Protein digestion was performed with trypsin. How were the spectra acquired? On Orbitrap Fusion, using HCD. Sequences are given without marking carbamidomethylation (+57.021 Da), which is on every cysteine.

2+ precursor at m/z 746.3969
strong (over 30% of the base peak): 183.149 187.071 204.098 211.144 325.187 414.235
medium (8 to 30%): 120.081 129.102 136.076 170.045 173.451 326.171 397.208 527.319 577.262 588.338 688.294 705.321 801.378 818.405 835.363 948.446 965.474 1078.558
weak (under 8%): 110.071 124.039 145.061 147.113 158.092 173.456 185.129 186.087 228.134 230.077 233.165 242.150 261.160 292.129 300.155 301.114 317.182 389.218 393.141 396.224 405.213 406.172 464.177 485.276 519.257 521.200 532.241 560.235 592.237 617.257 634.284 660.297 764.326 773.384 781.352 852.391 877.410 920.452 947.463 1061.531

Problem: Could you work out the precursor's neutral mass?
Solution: By the relation M = (m/z − 1.00728) × 2, M is 1490.779 Da.

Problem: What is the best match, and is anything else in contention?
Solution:
1. LADNYQLFIPINA, almost certain

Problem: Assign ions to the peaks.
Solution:
| m/z | ion |
|---|---|
| 414.24 | y4+ |
| 204.10 | y2+ |
| 183.15 | int(IP-CO) |
| 211.14 | int(IP) |
| 325.19 | int(PIN) |
| 187.07 | y2-NH3+ |
| 120.08 | imm. F |
| 965.47 | b8+ |
| 948.45 | b8-NH3+ |
| 397.21 | y4-NH3+ |
| 688.29 | b6-NH3+ |
| 527.32 | y5+ |
| 818.41 | b7+ |
| 136.08 | imm. Y |
| 705.32 | b6+ |
| 801.38 | b7-NH3+ |
| 1078.56 | b9+ |
| 577.26 | b5+ |
| 1061.53 | b9-NH3+ |
| 186.09 | y2-H2O+ |
| 317.18 | y3+ |
| 261.16 | int(LF) |
| 519.26 | int(NYQL) |
| 406.17 | int(NYQ) |
| 228.13 | int(IN) |
| 300.16 | b3+ |
| 389.22 | int(QLF) |
| 521.20 | int(DNYQ) |
| 464.18 | int(ADNY) |
| 560.24 | b5-NH3+ |
| 242.15 | int(QL) |
| 230.08 | int(DN) |
| 393.14 | int(DNY) |
| 292.13 | int(YQ) |
| 185.13 | b2+ |
| 947.46 | b8-H2O+ |
| 233.17 | int(LF-CO) |
| 405.21 | int(YQL) |
| 301.11 | int(ADN) |
| 396.22 | y4-H2O+ |